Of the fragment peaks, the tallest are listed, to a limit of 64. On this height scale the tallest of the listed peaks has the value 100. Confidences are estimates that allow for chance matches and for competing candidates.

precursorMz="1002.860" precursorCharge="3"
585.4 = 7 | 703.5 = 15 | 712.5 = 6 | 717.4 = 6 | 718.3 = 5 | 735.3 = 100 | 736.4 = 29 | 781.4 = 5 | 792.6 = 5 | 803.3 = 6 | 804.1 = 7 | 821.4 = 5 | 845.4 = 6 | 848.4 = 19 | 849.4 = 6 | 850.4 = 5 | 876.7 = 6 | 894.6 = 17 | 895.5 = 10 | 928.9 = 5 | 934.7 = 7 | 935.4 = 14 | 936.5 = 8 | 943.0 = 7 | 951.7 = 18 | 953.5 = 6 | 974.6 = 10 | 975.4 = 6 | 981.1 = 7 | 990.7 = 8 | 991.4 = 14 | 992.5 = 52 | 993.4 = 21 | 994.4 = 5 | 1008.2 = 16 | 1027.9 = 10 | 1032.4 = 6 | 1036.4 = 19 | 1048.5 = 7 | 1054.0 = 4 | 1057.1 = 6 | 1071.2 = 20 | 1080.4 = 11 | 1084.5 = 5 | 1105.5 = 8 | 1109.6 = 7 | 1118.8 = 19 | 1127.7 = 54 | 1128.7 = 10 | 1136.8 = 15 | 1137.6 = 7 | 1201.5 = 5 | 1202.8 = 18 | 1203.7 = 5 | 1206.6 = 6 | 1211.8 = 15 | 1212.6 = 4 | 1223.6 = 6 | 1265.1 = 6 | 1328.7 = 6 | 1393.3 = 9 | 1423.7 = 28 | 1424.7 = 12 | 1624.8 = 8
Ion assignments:
- 735.3: y7
- 848.4: y8
- 935.4: y9
- 992.5: y10
- 1105.5: y11
- 1057.1: y20 2+
- 1211.8: y23 2+
- 585.4: b5
- 781.4: b7
- 894.6: b8
- 1109.6: b10
- 1223.6: b11
- 1423.7: b13
- 951.7: b17 2+
- 1008.2: b18 2+
- 1036.4: b19 2+
- 1080.4: b20 2+
- 1136.8: b21 2+
- 1328.7: b25 2+
- 1206.6: b11-NH3
- 1071.2: b20-H2O 2+
- 1127.7: b21-H2O 2+
- 1393.3: b26-H2O 2+
- 736.4: y7 13C
- 849.4: y8 13C
- 895.5: b8 13C
- 936.5: y9 13C
- 993.4: y10 13C
- 1424.7: b13 13C
Rank 1: ILTEQPVINTNTVSIDYLGSLPEGTFGK (prob. 0.90)
Molecular formula: C135H216N32O45 | Calculated monoisotopic mass: 3005.5597 Da | Intensity explained: 68% | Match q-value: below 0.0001

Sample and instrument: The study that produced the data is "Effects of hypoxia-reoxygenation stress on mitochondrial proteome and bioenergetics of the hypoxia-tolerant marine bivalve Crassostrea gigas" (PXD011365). Taxon: Magallana gigas. The sample: material: gill mitochondria; extract: phosphoprotein-enriched mitochondrial proteins. Digested with trypsin. MS2 resolution: low (0.5 m/z tolerance).